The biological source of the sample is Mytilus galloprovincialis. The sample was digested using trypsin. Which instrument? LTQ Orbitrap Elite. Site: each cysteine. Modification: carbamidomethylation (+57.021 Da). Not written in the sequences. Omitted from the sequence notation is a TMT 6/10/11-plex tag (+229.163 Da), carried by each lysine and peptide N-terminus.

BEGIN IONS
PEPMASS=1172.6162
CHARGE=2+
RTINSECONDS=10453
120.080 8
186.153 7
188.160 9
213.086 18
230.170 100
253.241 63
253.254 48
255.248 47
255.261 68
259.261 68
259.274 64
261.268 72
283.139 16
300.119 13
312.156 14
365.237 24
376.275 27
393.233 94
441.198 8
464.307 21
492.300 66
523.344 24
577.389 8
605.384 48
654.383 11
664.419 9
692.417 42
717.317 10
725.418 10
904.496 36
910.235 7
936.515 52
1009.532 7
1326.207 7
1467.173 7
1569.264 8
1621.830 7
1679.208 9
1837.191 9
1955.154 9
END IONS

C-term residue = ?
Lysine (K)

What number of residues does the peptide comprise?
16 residues in total.

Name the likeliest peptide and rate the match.
YVLSPDVEFEPNAMFK
P(correct): 99%
Other possibilities: none close

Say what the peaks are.
120.080  immonium F
213.086  int PD
230.170  whole tag
283.139  int PNA
300.119  int SPD
312.156  int PDV
365.237  a1
376.275  y1
393.233  b1
441.198  int PDVE
464.307  a2
492.300  b2
523.344  y2
577.389  a3
605.384  b3
654.383  y3
664.419  a4
692.417  b4
725.418  y4
904.496  b6
936.515  y6

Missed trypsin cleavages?
None present.